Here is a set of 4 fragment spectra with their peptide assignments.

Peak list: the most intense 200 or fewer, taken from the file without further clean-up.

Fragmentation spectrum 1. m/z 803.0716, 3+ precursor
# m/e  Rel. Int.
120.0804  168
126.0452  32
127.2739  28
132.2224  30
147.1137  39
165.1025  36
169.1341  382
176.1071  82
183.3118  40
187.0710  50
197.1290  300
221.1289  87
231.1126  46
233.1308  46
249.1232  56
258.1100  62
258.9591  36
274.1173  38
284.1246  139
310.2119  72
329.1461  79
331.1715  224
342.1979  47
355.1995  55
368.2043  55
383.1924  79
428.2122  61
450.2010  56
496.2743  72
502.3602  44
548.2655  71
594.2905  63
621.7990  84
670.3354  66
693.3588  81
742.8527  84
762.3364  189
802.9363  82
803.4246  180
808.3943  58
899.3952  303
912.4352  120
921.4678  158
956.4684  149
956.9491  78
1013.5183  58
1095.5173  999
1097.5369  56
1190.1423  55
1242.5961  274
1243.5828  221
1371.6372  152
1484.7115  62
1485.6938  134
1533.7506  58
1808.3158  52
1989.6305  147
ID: DAPFSGLYLMFYSQTKQSVPK
ID confidence: 90%
Mass error: +0.0 ppm
From protein: Mitochondrial glycine transporter (LOC118264052, A0A9R0EGE3)
Precursor neutral mass: 2406.193 Da
Labelled peaks: 120.0804 imm. F, 147.1137 y1, 187.0710 b2, 284.1246 b3, 1095.5173 b10, 1242.5961 b11

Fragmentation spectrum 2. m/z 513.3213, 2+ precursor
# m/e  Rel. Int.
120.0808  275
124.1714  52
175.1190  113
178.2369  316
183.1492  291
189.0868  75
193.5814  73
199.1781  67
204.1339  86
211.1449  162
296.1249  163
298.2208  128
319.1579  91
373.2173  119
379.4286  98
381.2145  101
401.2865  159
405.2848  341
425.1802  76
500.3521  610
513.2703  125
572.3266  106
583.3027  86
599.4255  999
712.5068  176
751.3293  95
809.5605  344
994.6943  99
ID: ESPLVVILR
ID confidence: 99%
Mass error: -0.0 ppm
Precursor neutral mass: 1024.628 Da
Labelled peaks: 175.1190 y1, 183.1492 int PL-CO, 189.0868 a2, 211.1449 int PL, 296.1249 b3-H2O, 401.2865 y3, 405.2848 y7^2, 500.3521 y4, 599.4255 y5, 712.5068 y6, 809.5605 y7

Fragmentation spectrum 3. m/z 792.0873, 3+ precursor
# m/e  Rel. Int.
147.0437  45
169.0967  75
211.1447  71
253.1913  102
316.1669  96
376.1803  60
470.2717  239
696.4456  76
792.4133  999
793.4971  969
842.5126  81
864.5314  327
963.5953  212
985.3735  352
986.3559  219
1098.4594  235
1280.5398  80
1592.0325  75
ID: YPSYMNNDLISLVAPLIPTPR
ID confidence: 90%
Mass error: -0.1 ppm
Precursor neutral mass: 2373.240 Da
Labelled peaks: 169.0967 int AP, 211.1447 int PL, 470.2717 y4, 696.4456 y6, 864.5314 y8, 963.5953 y9, 985.3735 b8, 1098.4594 b9

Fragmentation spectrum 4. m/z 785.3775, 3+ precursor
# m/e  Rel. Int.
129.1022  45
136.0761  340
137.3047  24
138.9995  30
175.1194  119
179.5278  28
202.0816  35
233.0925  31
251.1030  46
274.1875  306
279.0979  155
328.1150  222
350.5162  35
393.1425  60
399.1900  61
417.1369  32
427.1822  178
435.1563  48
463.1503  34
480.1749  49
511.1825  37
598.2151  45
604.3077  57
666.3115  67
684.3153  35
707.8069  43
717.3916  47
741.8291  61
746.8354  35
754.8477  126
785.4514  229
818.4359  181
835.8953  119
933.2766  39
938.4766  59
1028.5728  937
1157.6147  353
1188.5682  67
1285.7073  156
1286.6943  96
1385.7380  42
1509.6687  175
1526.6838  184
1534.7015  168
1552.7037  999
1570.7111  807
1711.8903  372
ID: YDNSYPDDVKEPITLQSDVR
ID confidence: 99%
Mass error: +1.4 ppm
From protein: PHD finger protein rhinoceros (LOC113508782, A0A7E5X5F8)
Precursor neutral mass: 2353.111 Da
Labelled peaks: 136.0761 imm. Y, 175.1194 y1, 202.0816 int NS, 251.1030 a2, 274.1875 y2, 279.0979 b2, 328.1150 int PDD, 393.1425 b3, 427.1822 int PDDV, 463.1503 b4-NH3, 480.1749 b4, 604.3077 y5, 717.3916 y6, 818.4359 y7, 1028.5728 y9, 1157.6147 y10, 1285.7073 y11, 1711.8903 y15

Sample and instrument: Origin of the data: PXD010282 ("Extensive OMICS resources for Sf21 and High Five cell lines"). The study's record names Spodoptera frugiperda and Trichoplusia ni. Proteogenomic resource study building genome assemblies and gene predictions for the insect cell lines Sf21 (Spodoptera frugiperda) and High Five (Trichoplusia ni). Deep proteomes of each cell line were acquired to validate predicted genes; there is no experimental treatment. Proteolysis was carried out with trypsin. Fragments with a clear isotope pattern were recalculated as singly charged ions.